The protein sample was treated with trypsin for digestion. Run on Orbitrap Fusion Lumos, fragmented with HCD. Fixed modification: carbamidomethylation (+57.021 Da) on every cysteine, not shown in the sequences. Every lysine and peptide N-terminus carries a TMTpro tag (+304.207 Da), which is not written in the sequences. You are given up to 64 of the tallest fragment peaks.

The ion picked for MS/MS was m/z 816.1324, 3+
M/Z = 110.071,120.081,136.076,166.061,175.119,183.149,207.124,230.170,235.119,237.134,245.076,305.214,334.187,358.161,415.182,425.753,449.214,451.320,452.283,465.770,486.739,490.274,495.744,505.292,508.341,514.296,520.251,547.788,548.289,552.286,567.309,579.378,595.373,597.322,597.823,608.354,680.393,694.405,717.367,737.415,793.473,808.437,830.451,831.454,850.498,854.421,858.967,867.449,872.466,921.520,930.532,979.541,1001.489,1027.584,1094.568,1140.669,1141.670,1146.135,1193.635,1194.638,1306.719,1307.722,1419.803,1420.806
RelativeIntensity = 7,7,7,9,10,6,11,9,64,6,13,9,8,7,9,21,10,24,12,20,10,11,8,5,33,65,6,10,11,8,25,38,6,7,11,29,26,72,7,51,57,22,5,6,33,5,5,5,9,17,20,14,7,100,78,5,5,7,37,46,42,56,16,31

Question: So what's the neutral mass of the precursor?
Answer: Mass (neutral) 2445.375 Da, computed as (m/z − 1.00728) × 3.

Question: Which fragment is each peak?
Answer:
- y1+, 451.320
- y2+, 508.341
- y3+, 579.378
- y4+, 694.405
- y5+, 793.473
- y6+, 930.532
- y6++, 465.770
- y7+, 1027.584
- y7++, 514.296
- y8+, 1140.669
- b1+, 452.283
- b2+, 567.309
- b3+, 680.393
- b4+, 737.415
- b5+, 850.498
- b6+, 979.541
- b7+, 1094.568
- b8+, 1193.635
- b9+, 1306.719
- b10+, 1419.803
- y7-H2O++, 505.292
- int(PH-CO), 207.124
- int(PH), 235.119
- int(HV), 237.134
- int(ED), 245.076
- int(PHV), 334.187
- int(LED), 358.161
- int(GLED), 415.182
- int(PHVD), 449.214
- int(PHVDA), 520.251
- immonium H, 110.071
- immonium F, 120.081
- whole tag, 305.214
- y8+ iso1, 1141.670
- b8+ iso1, 1194.638
- b9+ iso1, 1307.722

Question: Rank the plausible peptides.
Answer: {"FDLGLEDVLIPHVDAGK": 0.99}
Apparently also in the isolation window: TSTVDLPIENQLLWQIDR, charge 3, m/z 815.78; its peaks: y1+ 175.119, y5+ 717.367, b5+ 808.437, y6+ 830.451, b6+ 921.520